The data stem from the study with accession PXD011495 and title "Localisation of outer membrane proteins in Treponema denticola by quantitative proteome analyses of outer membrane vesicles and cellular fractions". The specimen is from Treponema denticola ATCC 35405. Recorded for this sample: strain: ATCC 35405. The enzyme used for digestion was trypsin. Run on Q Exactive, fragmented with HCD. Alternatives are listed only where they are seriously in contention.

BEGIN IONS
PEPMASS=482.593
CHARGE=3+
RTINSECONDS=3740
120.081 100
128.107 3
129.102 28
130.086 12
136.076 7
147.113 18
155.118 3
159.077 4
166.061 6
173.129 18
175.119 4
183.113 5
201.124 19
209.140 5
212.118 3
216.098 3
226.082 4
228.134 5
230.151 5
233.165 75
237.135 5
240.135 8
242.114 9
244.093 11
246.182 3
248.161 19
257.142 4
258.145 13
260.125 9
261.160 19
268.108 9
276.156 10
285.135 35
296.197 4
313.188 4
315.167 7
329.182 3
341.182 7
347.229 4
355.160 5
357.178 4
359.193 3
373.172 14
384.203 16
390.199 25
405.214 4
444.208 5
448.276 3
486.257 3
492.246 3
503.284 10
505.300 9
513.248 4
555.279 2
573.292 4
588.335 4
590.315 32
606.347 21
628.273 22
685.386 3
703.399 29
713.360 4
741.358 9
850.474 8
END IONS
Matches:
1. FHVEDIVTGTVTK | 99%
Elemental formula: C65H104N16O21; Calculated monoisotopic mass: 1444.7562 Da; Bond coverage: 11 of 12; Organism: Treponema denticola; Residues the ladder does not order: F1-H2
Matched peaks:
F immonium: 120.081
b2: 285.135
y1-H2O: 129.102
b5: 628.273
y6: 606.347
y2: 248.161
y1: 147.113
b3: 384.203
int. VTG: 258.145
y1-NH3: 130.086
int. TGT-H2O: 242.114
y5: 505.300
int. TGT: 260.125
b6: 741.358
int. VTG-H2O: 240.135
y2-H2O: 230.151
y3: 347.229
a2: 257.142
a6: 713.360
y6-H2O: 588.335
b4: 513.248
int. VTGT: 359.193
y4: 448.276